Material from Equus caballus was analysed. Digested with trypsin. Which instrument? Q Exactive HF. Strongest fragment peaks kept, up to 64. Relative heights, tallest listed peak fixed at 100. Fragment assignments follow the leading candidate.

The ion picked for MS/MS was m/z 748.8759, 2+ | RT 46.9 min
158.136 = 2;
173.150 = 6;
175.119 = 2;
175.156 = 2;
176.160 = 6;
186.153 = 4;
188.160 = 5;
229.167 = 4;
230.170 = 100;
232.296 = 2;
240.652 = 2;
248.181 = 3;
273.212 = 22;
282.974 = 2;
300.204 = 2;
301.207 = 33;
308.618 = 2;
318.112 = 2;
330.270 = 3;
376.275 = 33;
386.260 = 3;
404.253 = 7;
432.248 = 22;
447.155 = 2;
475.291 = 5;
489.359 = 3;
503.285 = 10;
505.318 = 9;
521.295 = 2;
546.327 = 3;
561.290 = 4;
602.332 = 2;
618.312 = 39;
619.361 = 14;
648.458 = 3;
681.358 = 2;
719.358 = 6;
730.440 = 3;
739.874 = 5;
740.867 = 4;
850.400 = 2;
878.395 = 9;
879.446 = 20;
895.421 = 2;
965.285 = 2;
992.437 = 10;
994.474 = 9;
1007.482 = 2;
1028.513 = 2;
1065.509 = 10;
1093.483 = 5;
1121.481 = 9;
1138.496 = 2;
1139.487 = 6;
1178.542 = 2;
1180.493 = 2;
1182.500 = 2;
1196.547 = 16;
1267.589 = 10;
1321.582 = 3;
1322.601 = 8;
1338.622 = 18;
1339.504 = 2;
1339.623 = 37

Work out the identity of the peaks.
{"tag ion": 230.170, "a1+": 273.212, "b1+": 301.207, "int MAD": 318.112, "y1+": 376.275, "a2+": 404.253, "b2+": 432.248, "int MADE": 447.155, "a3+": 475.291, "b3+": 503.285, "y2+": 505.318, "y3-NH3+": 602.332, "b4+": 618.312, "y3+": 619.361, "precursor-H2O++": 739.874, "a6+": 850.400, "b6+": 878.395, "y5+": 879.446, "b7+": 992.437, "y6+": 994.474, "y7+": 1065.509, "a8+": 1093.483, "b8+": 1121.481, "y8-H2O+": 1178.542, "y8+": 1196.547}

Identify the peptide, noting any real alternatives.
* (tmt)-AMADEMNEK(tmt) (almost certain, 99%)

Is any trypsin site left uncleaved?
None.